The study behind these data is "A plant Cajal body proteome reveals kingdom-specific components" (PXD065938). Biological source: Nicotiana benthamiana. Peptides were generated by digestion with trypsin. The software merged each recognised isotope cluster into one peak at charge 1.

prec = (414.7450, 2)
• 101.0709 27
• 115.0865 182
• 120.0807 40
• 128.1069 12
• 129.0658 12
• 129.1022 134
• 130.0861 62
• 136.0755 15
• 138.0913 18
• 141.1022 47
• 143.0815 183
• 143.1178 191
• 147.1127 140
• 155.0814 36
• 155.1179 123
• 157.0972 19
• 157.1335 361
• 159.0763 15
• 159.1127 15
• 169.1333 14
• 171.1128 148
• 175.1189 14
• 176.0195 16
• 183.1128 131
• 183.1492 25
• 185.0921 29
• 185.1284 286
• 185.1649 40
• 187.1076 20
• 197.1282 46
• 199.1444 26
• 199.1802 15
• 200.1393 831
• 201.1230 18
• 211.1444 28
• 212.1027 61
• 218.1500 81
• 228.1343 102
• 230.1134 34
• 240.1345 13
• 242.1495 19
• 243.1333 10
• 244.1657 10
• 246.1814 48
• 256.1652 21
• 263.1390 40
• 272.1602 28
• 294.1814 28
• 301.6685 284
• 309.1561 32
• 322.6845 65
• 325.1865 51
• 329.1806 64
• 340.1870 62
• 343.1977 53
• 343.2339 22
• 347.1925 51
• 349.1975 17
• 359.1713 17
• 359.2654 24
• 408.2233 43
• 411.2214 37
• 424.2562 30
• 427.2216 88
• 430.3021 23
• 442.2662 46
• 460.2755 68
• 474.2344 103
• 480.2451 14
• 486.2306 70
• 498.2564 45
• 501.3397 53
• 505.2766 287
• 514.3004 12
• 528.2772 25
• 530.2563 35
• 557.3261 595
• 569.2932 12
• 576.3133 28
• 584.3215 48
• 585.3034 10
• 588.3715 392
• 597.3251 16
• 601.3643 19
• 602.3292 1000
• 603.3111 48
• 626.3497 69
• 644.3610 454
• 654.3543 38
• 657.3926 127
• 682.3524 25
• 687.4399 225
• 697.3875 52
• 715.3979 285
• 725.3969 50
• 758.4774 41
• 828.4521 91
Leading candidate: LASPLEAK - high, 99%
Monoisotopic mass: 827.4753 Da
Error: +0.2 ppm
Intensity explained: 43%
Ion assignments:
129.1022 → y1-H2O
130.0861 → y1-NH3
147.1127 → y1
157.1335 → a2
185.1284 → b2
200.1393 → y2-H2O
201.1230 → y2-NH3
218.1500 → y2
244.1657 → a3
272.1602 → b3
322.6845 → y6++
329.1806 → y3-H2O
340.1870 → internal-PLE
347.1925 → y3
349.1975 → y7-H2O++
411.2214 → internal-PLEA
427.2216 → internal-SPLE
442.2662 → y4-H2O
460.2755 → y4
557.3261 → y5
626.3497 → y6-H2O
644.3610 → y6
697.3875 → y7-H2O
715.3979 → y7